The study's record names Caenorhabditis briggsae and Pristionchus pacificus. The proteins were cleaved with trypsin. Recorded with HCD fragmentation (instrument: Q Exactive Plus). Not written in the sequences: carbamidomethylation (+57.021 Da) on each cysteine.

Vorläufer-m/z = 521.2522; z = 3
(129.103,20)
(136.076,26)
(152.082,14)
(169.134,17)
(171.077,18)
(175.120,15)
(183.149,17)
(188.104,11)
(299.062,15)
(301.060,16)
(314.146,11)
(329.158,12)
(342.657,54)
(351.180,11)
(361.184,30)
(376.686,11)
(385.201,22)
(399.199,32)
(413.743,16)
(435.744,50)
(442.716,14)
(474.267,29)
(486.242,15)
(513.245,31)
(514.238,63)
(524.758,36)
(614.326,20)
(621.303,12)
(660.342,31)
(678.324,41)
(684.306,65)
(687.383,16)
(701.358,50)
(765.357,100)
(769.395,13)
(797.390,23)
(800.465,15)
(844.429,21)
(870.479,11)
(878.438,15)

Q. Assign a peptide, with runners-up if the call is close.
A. GRDGQP[Oxidation]GLSGM[Oxidation]LGER, 90%

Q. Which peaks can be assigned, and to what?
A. int. P[Oxidation]G 171.077, y1 175.120, b6++ 314.146, b3 329.158, b7++ 342.657, y3 361.184, b8++ 399.199, b9++ 442.716, y4 474.267, a5 486.242, b5 514.238, y10++ 524.758, y6-CH4SO 614.326, y5 621.303, y6 678.324, b7 684.306, y7-CH4SO 701.358, y7 765.357, a8 769.395, b8 797.390, y8 878.438

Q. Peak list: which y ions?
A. y1, y3, y4, y5, y6, y7, y8 and y10.